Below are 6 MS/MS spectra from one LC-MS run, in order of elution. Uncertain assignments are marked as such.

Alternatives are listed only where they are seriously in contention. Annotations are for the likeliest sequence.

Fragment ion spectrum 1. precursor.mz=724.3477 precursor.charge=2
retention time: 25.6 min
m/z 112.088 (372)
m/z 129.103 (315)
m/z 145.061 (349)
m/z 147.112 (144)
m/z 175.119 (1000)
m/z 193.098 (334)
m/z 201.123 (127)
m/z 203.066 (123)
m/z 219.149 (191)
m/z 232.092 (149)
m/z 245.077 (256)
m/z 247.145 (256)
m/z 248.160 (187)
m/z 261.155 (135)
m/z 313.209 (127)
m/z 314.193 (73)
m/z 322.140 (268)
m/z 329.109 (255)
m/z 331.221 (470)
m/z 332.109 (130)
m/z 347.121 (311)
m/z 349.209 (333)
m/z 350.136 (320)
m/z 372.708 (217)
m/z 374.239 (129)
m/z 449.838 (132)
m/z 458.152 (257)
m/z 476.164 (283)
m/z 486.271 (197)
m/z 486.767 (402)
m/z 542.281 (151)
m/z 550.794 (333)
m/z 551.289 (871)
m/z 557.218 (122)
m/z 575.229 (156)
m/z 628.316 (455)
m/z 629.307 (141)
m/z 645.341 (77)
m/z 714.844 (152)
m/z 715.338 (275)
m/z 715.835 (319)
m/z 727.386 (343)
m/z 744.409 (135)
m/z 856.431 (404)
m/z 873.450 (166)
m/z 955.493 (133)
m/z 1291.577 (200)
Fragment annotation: 175.119 = y1 | 551.289 = y9^2 | 331.221 = y2 | 628.316 = y5-NH3 | 856.431 = y7-NH3 | 486.767 = y8^2 | 112.088 = immonium R-NH3 | 145.061 = b2 | 727.386 = y6-NH3 | 715.835 = p-NH3^2 | 347.121 = b4 | 476.164 = b5 | 715.338 = p-H2O^2 | 458.152 = b5-H2O | 245.077 = int. DE | 329.109 = b4-H2O | 372.708 = y6^2 | 873.450 = y7 | 575.229 = b6 | 542.281 = y9-H2O^2 | 232.092 = b3 | 744.409 = y6 | 955.493 = y8-NH3 | 332.109 = int. SDE | 313.209 = y2-H2O | 203.066 = int. SD | 557.218 = b6-H2O | 645.341 = y5 | 314.193 = y2-NH3
Plausible peptides:
* SGSDEVQ(+0.98)VGQERR (almost certain)
Matched intensity: 68%; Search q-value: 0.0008; Species: Equus caballus; Residues the ladder does not order: S1-G2, G9-E11

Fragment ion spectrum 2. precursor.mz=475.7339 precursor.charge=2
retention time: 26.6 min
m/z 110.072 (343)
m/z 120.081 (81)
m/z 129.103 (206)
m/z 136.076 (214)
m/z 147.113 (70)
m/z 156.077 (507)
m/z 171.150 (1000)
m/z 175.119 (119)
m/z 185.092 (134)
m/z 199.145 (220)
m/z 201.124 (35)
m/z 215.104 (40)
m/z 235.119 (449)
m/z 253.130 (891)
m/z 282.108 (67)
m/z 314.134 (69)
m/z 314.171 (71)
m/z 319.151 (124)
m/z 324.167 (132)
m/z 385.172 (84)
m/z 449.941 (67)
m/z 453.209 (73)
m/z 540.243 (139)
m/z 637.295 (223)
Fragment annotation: 171.150 = a2 | 253.130 = y2 | 156.077 = y1 | 235.119 = y2-H2O | 110.072 = immonium H | 637.295 = y6 | 199.145 = b2 | 540.243 = y5 | 185.092 = int. PS | 324.167 = y3 | 319.151 = y6^2 | 385.172 = int. PSQ(+0.98)A | 453.209 = y4 | 314.171 = b3 | 314.134 = int. PSQ(+0.98) | 215.104 = int. VD
Plausible peptides:
* VVDPSQ(+0.98)APH (almost certain)
Matched intensity: 84%; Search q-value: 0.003; Species: Equus caballus; Residues the ladder does not order: none

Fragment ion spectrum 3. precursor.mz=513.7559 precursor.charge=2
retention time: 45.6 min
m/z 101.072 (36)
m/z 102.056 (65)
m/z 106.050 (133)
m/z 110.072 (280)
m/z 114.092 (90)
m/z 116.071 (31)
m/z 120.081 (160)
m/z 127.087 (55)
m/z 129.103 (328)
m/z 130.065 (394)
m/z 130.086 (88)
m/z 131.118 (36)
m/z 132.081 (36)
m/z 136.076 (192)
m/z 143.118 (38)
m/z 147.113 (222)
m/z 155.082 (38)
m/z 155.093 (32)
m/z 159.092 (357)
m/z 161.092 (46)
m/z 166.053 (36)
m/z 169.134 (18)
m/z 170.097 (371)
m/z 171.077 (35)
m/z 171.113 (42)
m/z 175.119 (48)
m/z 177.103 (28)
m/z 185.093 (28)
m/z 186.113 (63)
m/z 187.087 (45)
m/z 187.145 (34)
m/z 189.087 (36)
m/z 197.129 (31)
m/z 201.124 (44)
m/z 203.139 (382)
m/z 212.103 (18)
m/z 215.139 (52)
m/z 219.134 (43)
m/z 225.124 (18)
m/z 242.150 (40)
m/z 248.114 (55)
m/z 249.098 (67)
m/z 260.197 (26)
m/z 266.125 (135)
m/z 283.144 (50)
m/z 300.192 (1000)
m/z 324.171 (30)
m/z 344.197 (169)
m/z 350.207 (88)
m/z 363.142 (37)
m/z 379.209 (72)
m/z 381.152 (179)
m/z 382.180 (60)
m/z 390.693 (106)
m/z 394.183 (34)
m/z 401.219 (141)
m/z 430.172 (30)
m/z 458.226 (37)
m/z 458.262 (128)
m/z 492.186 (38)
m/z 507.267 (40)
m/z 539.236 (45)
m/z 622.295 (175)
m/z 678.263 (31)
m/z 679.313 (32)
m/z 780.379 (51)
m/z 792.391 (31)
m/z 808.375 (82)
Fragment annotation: 159.092 = immonium W | 110.072 = immonium H | 622.295 = b5 | 106.050 = y1 | 808.375 = b6 | 379.209 = b3 | 780.379 = a6 | 201.124 = y2-H2O | 219.134 = y2 | 242.150 = b2 | 507.267 = b4 | 101.072 = immonium Q | 225.124 = b2-NH3
Plausible peptides:
* IQHQDWLS (highly likely)
Matched intensity: 19%; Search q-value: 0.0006; Residues the ladder does not order: I1-Q2

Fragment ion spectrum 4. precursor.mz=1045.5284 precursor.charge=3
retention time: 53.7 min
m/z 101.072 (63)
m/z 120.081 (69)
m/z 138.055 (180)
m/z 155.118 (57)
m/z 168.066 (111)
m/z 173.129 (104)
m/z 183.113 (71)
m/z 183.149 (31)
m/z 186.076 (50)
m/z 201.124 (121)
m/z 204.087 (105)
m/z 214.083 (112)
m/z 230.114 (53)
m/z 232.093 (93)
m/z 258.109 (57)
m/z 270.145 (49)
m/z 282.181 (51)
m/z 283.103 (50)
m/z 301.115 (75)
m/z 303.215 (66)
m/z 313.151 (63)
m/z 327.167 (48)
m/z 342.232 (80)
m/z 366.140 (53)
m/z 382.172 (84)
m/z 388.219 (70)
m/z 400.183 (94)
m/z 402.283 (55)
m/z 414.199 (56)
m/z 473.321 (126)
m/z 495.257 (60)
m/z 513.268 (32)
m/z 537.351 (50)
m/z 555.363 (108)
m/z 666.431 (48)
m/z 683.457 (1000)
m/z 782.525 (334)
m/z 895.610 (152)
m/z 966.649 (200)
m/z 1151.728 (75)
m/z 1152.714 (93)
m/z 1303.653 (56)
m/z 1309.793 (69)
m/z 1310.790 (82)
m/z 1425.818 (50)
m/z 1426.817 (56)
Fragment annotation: 683.457 = y6 | 782.525 = y7 | 966.649 = y9 | 895.610 = y8 | 473.321 = y4 | 201.124 = b2 | 214.083 = int. SSG-H2O | 173.129 = a2 | 1152.714 = y11 | 232.093 = int. SSG | 1310.790 = y13 | 342.232 = y6^2 | 183.113 = b2-H2O | 120.081 = immonium F | 303.215 = y2 | 101.072 = immonium Q | 258.109 = int. EQ | 414.199 = b5-H2O | 1426.817 = y14 iso1 | 402.283 = y3 | 230.114 = int. TQ | 282.181 = int. PIA | 537.351 = int. PIAVR | 1425.818 = y14 | 270.145 = b3-H2O | 666.431 = y6-NH3 | 327.167 = b4-H2O | 513.268 = b6-H2O
Plausible peptides:
* LSSGSVSETQNFEQNTDGTGQ(+0.98)AIVPIAVRK (less likely)
* LSSGSVSETQN(+0.98)FEQNTDGTGQAIVPIAVRK (less likely)
* LSSGSVSETQNFEQN(+0.98)TDGTGQAIVPIAVRK (less likely)
* LSSGSVSETQNFEQ(+0.98)NTDGTGQAIVPIAVRK (less likely)

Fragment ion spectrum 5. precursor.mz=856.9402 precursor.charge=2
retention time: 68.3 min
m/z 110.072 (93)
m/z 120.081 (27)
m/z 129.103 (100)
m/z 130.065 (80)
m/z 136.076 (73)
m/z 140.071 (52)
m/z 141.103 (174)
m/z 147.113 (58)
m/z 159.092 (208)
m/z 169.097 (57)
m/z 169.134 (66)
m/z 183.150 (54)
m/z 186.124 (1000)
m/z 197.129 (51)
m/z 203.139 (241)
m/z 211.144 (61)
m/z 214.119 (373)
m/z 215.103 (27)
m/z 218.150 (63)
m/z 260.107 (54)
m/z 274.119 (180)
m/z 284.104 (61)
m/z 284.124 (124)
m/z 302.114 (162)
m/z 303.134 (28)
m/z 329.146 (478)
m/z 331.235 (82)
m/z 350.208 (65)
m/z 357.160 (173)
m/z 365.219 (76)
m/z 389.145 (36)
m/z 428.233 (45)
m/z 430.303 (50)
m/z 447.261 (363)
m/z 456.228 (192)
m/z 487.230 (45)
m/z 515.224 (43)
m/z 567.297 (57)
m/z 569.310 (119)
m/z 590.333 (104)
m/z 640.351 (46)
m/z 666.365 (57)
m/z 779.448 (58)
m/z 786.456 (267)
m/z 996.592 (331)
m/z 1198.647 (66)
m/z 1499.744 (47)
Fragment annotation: 186.124 = a2 | 329.146 = b3 | 214.119 = b2 | 996.592 = y9 | 786.456 = y7 | 159.092 = immonium W | 456.228 = int. PVC(+57.02)V | 274.119 = int. WS | 357.160 = int. PVC(+57.02) | 302.114 = int. DW | 569.310 = int. PVC(+57.02)VI | 590.333 = y5 | 129.103 = y1-H2O | 331.235 = y3 | 1198.647 = y11 | 169.134 = int. PV-CO | 218.150 = y2 | 211.144 = int. PL | 147.113 = y1 | 666.365 = int. PLPVC(+57.02)V | 567.297 = int. PLPVC(+57.02) | 260.107 = int. VC(+57.02) | 183.150 = int. PL-CO | 197.129 = int. PV | 430.303 = y4 | 640.351 = int. PVC(+57.02)VIA | 487.230 = a4 | 515.224 = b4 | 389.145 = int. DWS | 215.103 = int. VD
Plausible peptides:
* (+57.02)-GVDWSDPLPVC(+57.02)VIAK (more likely than not)

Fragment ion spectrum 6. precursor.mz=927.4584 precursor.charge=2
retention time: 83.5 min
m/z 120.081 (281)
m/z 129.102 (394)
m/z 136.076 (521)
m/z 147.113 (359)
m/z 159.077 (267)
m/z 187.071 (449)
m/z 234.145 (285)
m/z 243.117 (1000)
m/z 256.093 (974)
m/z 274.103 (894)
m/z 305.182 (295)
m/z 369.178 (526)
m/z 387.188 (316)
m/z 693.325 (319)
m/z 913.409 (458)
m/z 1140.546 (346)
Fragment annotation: 256.093 = b3-H2O | 274.103 = b3 | 369.178 = b4-H2O | 136.076 = immonium Y | 913.409 = y8 | 187.071 = b2 | 129.102 = y1-H2O | 147.113 = y1 | 1140.546 = y10 | 693.325 = y6 | 387.188 = b4 | 305.182 = y3 | 234.145 = y2 | 159.077 = a2
Plausible peptides:
* DASLLDVVQGYMQQ(+0.98)ASK (about even)
* DASLLDVVQGYMQ(+0.98)QASK (about even)

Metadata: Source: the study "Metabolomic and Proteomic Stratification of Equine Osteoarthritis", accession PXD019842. The sample comes from Equus caballus. Proteins were subjected to digestion with trypsin. Measured on Q Exactive.